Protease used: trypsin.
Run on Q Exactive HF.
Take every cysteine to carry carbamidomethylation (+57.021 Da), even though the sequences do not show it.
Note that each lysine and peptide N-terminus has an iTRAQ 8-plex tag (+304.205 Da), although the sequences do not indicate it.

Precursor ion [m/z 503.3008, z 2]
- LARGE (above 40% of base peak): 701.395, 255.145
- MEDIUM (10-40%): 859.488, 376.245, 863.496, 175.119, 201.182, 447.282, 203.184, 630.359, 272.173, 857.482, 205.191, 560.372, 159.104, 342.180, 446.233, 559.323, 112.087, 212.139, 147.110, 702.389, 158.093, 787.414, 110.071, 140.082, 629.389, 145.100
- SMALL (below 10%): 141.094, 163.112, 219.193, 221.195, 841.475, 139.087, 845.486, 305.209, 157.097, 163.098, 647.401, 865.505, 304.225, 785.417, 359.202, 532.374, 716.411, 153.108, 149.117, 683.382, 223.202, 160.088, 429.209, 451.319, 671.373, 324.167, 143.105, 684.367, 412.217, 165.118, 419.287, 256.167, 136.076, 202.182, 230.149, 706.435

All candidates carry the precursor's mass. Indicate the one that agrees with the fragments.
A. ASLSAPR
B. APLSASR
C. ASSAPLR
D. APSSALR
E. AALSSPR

E, namely AALSSPR. A count of matched b and y ions gives 4 for A, 3 for B, 3 for C, 3 for D and 10 for E.

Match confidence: 99%
Fragment matches: 175.119: y1; 272.173: y2; 359.202: y3; 446.233: y4; 559.323: y5; 630.359: y6; 376.245: b1; 447.282: b2; 560.372: b3; 647.401: b4; 158.093: y1-NH3; 255.145: y2-NH3; 342.180: y3-NH3; 429.209: y4-NH3; 629.389: b4-H2O; 716.411: b5-H2O; 419.287: a2; 532.374: a3; 112.087: R-NH3 immonium